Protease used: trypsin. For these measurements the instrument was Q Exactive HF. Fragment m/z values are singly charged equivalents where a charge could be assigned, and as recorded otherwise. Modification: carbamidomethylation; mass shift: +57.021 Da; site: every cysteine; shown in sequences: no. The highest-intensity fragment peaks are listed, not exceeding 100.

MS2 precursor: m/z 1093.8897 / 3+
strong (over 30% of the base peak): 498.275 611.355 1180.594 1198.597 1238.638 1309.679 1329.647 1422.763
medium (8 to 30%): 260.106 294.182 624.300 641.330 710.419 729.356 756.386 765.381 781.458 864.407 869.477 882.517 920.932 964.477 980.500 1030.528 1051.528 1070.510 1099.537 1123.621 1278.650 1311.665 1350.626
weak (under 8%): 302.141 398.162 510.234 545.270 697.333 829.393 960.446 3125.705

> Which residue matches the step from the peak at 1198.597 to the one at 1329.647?
The gap is 131.050, which matches methionine (M), residue mass 131.040.

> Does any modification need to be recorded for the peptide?
Yes. Modification(s): deamidation on N10.

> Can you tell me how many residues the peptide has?
31 residues.

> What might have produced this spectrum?
#1 RTGPAATTLN[Deamidated]DVMQAESIIADNEVAVIGFFK (95%)

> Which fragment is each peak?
{"260.106": "internal-MQ", "294.182": "y2", "498.275": "y4", "611.355": "y5", "710.419": "y6", "729.356": "b14^2", "781.458": "y7", "829.393": "b16^2", "864.407": "b17-NH3^2", "869.477": "b9", "920.932": "b18-NH3^2", "1070.510": "b21-NH3^2", "1099.537": "b11", "1123.621": "y10", "1180.594": "b12-H2O", "1198.597": "b12", "1238.638": "y11", "1309.679": "y12", "1329.647": "b13", "1422.763": "y13"}